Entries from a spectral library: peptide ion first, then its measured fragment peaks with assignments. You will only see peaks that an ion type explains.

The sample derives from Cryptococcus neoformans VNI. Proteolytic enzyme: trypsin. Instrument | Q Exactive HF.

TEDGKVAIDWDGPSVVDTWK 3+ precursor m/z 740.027
70.066 60 immonium P
72.081 29 immonium V
74.061 27 y1 2+
84.045 7 immonium E-H2O
84.081 7 immonium K-NH3
86.097 81 immonium L/I
102.055 5 immonium E
127.087 11 internal-GP-CO
129.102 15 y1-H2O
130.086 6 y1-NH3
147.113 19 y1
155.081 13 internal-GP
157.097 5 internal-PS-CO
159.091 94 immonium W
171.113 5 internal-VA
185.092 15 internal-PS
203.102 88 a2
224.103 7 internal-GPS-H2O
229.118 5 internal-ID
231.097 100 b2
242.113 5 internal-GPS
274.118 10 internal-DW-CO
302.113 26 internal-DW
333.191 14 y2
346.123 10 b3
400.219 6 internal-DGKV
417.140 13 internal-DWD
434.240 16 y3
466.247 39 y8 2+
494.758 14 y9 2+
531.240 8 b5
549.265 23 y4
630.306 9 b6
648.334 39 y5
701.345 11 b7
747.402 9 y6
814.433 10 b8
834.431 9 y7
988.510 6 y9
Confidence: 0.99